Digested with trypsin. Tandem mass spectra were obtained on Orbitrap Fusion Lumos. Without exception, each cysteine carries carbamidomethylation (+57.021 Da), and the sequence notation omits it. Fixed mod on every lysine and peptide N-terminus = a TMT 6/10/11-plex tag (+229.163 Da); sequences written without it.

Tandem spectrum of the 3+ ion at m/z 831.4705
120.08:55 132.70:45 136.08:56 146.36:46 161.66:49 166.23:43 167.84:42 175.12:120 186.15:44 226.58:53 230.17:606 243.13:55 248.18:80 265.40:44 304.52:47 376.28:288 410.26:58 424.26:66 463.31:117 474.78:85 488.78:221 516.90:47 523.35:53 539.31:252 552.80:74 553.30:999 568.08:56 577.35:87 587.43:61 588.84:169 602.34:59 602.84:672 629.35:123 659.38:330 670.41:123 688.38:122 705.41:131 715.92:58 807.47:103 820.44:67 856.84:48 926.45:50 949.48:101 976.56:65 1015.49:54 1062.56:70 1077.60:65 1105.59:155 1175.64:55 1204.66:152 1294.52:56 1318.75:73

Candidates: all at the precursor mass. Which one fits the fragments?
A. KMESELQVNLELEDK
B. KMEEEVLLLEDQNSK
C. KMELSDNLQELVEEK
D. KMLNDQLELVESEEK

KMEEEVLLLEDQNSK, listed as B.

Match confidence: firm, 99%
Fragment matches:
- b5^2, 553.30
- b6^2, 602.84
- tag ion, 230.17
- b7^2, 659.38
- y1, 376.28
- b4^2, 488.78
- b5, 1105.59
- b6, 1204.66
- y4, 705.41
- y4-NH3, 688.38
- y2, 463.31
- y6, 949.48
- y3, 577.35
- y7, 1062.56
- y5, 820.44
- b3^2, 424.26
- b4, 976.56
- a5, 1077.60
- b1, 587.43
- b8^2, 715.92
- y8, 1175.64
- int. LE, 243.13